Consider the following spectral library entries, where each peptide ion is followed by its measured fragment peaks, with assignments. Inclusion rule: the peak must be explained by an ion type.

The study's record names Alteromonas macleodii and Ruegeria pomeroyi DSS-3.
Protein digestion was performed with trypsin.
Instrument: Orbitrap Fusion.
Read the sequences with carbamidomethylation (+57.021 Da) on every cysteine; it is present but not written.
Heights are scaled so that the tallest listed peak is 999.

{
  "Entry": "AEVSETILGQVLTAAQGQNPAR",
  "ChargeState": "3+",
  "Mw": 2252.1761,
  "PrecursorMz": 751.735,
  "peaks": [[169.097,175,"internal PA"],[171.113,107,"internal LG"],[173.092,448,"a2"],[175.119,383,"y1"],[186.087,277,"internal GQ"],[200.103,93,"internal AQ"],[201.087,913,"b2"],[285.156,155,"internal GQV"],[299.171,188,"internal LGQ"],[300.156,207,"b3"],[326.181,138,"y3-NH3"],[343.208,454,"y3"],[369.176,117,"b4-H2O"],[398.241,108,"internal LGQV"],[457.251,283,"y4"],[585.311,155,"y5"],[599.267,119,"b6-H2O"],[642.332,999,"y6"],[712.352,207,"b7-H2O"],[730.364,107,"b7"],[753.365,146,"y7-NH3"],[770.390,637,"y7"],[841.428,796,"y8"],[912.464,517,"y9"],[1013.512,808,"y10"],[1028.523,97,"b10"],[1109.583,106,"b11-H2O"],[1126.596,436,"y11"],[1225.661,150,"y12"],[1410.746,116,"y14"]]
}
Certainty: near certain, 99%

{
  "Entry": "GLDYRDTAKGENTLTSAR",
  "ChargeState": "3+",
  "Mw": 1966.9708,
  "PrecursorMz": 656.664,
  "peaks": [[158.092,109,"y1-NH3"],[159.076,88,"internal SA"],[171.113,234,"b2"],[175.119,379,"y1"],[187.071,149,"internal GE"],[246.156,87,"y2"],[286.140,143,"b3"],[316.161,87,"y3-NH3"],[333.188,254,"y3"],[434.236,980,"y4"],[530.264,188,"b10-H2O^2+"],[538.789,206,"y10^2+"],[547.320,775,"y5"],[561.620,425,"y15^3+"],[603.791,227,"b11^2+"],[605.301,83,"b5"],[648.368,665,"y6"],[650.660,211,"parent-H2O^3+"],[650.993,307,"parent-NH3^3+"],[720.329,203,"b6"],[745.386,122,"y7-NH3"],[762.410,649,"y7"],[793.385,81,"a7"],[821.380,190,"b7"],[833.410,82,"y15-NH3^2+"],[841.928,94,"y15^2+"],[864.420,325,"a8"],[891.447,276,"y8"],[892.419,698,"b8"],[899.440,184,"y16^2+"],[930.463,95,"y9-H2O"],[931.454,125,"y9-NH3"],[948.474,999,"y9"],[1020.507,225,"b9"],[1076.571,96,"y10"]]
}
Certainty: near certain, 99%

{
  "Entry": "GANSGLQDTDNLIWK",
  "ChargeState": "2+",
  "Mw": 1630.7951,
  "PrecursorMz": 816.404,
  "peaks": [[159.091,188,"imm. W"],[184.072,97,"internal NS-H2O"],[186.087,92,"internal AN"],[202.082,321,"internal NS"],[243.109,204,"b3"],[259.104,179,"internal NSG"],[316.165,128,"y2-NH3"],[330.141,167,"b4"],[333.192,999,"y2"],[370.135,140,"b5-NH3"],[387.159,103,"b5"],[444.209,134,"internal TDNL"],[446.280,216,"y3"],[482.236,143,"b6-H2O"],[483.220,210,"b6-NH3"],[500.246,101,"b6"],[788.429,128,"y6"],[889.475,254,"y7"],[1004.504,482,"y8"],[1114.552,110,"y9-H2O"],[1115.539,351,"y9-NH3"],[1132.563,427,"y9"],[1245.639,183,"y10"],[1302.666,386,"y11"]]
}
Certainty: near certain, 99%